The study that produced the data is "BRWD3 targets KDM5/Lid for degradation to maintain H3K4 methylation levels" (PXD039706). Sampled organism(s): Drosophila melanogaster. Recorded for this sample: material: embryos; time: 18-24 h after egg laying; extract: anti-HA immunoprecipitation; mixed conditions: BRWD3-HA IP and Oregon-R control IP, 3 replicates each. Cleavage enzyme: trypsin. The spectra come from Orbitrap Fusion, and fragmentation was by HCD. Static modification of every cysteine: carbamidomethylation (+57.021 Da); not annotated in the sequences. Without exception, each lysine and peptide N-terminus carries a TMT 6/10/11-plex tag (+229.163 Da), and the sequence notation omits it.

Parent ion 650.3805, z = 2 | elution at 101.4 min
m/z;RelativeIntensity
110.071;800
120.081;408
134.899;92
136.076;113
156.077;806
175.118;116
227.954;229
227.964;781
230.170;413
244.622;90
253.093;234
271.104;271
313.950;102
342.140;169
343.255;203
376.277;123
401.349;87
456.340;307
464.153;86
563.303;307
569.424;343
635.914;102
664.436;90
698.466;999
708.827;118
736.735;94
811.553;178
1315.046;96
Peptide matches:
1) LLIEIFADH, high, 99%
Modified residues: only the fixed ones
Molecular formula: C59[13C]4H99N12[15N]O16
Share of listed intensity explained: 66%
Backbone bonds with an ion: 8 of 8
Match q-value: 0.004
Cleavage: one end was not made by the enzyme
Interpreted peaks: {"110.07": "H immonium", "120.08": "F immonium", "156.08": "y1", "230.17": "tag ion", "253.09": "y2-H2O", "271.10": "y2", "342.14": "y3", "343.26": "b1", "456.34": "b2", "569.42": "b3", "698.47": "b4", "811.55": "b5"}